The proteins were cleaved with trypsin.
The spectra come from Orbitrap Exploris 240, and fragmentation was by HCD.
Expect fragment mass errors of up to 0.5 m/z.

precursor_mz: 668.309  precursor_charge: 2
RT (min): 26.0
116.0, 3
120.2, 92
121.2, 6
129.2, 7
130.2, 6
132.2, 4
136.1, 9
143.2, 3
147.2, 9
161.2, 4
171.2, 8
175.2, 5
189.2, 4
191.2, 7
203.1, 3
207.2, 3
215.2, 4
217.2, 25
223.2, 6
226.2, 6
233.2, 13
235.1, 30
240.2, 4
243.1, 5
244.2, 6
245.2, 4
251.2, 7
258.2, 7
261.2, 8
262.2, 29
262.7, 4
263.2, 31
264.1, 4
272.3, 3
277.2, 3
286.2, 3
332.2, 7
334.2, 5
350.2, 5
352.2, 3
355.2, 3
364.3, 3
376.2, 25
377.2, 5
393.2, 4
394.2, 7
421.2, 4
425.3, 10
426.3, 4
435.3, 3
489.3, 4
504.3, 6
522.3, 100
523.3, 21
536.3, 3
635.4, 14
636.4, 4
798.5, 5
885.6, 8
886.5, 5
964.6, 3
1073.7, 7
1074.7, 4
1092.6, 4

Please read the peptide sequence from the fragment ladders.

The 2+ precursor ion, m/z 668.309, has neutral mass 1334.603 Da.

y ladder, read from the C-terminal end, beginning with water plus a proton (19.018):
y1 147.2: +128.2 = K/Q
y2 262.2: +115.0 = D
y3 425.3: +163.1 = Y
y4 522.3: +97.0 = P
y5 635.4: +113.1 = L/I
y6 798.5: +163.1 = Y
y7 885.6: +87.1 = S
y9 1073.7: +188.1 = possibly G + M, or S + T
Last y ion to whole peptide (MH+): 261.9 = possibly D + F, or D + M(+15.99), or M + M, or V + Y

b ions in order from the N-terminus, measured from a proton (1.007):
b2 263.2: +262.2 = possibly D + F, or D + M(+15.99), or M + M, or V + Y
b3 350.2: +87.0 = S

The complement of y 885.6 lies 100.8 from b 350.2: T

Putting the steps together: {262.2}STSYLPYD(K/Q). This is not a full sequence. I and L are not distinguished.

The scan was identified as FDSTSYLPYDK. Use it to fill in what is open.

- FD: calculated 262.095, observed 262.2
The peptide's calculated mass is 1334.603 Da.

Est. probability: 0.99
Annotated peaks: {"129.2": "y1-H2O", "136.1": "imm Y", "147.2": "y1", "235.1": "a2", "244.2": "y2-H2O", "262.2": "y2", "263.2": "b2", "332.2": "b3-H2O", "350.2": "b3", "425.3": "y3", "426.3": "y3 isotope", "504.3": "y4-H2O", "522.3": "y4", "523.3": "y4 isotope", "635.4": "y5", "636.4": "y5 isotope", "798.5": "y6", "885.6": "y7", "886.5": "y7 isotope", "1073.7": "y9", "1074.7": "y9 isotope"}